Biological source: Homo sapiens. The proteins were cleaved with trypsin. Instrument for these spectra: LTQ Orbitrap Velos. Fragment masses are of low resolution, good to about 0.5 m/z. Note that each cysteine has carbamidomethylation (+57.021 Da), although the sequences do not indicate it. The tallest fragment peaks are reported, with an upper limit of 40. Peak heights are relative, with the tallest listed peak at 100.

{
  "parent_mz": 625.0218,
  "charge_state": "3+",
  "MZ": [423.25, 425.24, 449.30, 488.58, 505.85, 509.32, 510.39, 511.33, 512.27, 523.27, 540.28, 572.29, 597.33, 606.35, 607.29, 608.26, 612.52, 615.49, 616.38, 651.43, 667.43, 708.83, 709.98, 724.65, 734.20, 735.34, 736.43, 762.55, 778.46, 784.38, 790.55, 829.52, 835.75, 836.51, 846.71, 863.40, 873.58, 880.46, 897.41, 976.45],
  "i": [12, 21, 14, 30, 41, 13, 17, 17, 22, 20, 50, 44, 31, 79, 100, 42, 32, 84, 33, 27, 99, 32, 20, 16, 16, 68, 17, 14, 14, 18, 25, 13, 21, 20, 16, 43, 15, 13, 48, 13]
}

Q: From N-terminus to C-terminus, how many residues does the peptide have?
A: Residue count: 15.

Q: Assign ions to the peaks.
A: y3 (425.24); y4 (572.29); y5 (735.34); y6 (863.40); y7 (976.45); y7++ (488.58); y10++ (667.43); b5 (540.28); b7 (784.38); b8 (897.41); b8++ (449.30); b9++ (505.85); b11++ (651.43); b13++ (790.55); b5-NH3 (523.27); a5 (512.27); y14++ or b8-NH3 (880.46); y5 isotope (736.43)

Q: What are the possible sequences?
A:
* LANQIPFIIQYFMLR(+6.02) (very strong, 99%)

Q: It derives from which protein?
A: Interferon-induced GTP-binding protein Mx2 (MX2, P20592), residues 641 to 655.

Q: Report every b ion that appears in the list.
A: b5, b7, b8, b9, b11 and b13.

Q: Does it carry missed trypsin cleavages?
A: Missed sites: 0.

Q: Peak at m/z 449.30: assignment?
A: At m/z 449.30: b8++, corresponding to the first 8 residues (LANQIPFI), charge 2+.